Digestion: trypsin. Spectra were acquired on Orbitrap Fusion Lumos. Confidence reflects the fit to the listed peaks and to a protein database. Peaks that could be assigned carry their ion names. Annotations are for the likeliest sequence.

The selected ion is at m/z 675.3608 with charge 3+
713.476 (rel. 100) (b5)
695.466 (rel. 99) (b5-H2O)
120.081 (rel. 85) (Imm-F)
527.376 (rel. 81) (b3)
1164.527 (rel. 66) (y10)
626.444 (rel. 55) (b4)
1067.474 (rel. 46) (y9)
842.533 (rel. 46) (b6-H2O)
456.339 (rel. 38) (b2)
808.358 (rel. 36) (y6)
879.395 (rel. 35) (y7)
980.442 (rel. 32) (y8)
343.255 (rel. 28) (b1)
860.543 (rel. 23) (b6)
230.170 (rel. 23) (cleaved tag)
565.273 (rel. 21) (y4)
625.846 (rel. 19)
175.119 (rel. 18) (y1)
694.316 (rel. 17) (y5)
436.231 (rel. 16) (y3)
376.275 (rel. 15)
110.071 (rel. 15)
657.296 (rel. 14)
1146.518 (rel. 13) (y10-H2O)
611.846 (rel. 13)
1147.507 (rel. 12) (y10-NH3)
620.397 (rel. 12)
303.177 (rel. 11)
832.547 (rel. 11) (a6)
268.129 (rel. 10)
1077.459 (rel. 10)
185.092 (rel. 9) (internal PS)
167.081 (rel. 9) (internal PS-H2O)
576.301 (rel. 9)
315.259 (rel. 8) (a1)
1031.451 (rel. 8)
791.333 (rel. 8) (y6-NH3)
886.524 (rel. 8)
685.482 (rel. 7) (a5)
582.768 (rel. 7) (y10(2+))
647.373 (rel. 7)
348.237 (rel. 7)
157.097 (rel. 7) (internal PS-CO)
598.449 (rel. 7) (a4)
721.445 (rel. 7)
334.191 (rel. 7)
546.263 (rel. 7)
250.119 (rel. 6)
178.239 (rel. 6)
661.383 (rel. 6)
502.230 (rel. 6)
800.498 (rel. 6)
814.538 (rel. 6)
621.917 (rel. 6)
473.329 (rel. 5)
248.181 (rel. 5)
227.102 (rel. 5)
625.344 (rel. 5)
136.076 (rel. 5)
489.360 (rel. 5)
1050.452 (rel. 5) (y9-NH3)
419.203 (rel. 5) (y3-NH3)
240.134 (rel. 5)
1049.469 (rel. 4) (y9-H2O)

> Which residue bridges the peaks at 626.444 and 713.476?
The match is serine (S): gap 87.032, residue mass 87.032.

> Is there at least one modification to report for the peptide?
Yes, a TMT 6/10/11-plex tag on the N-terminus.

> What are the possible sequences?
(+229.16)-IIAVSFPSTANEENFR (confidence 99%)

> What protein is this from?
Tensin 1 (TNS1, A0ABI7Y9K7), residues 168 to 183.

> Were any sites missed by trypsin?
Missed cleavages: none.

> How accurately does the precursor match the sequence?
The computed m/z is 675.3599; the error is therefore +1.4 ppm.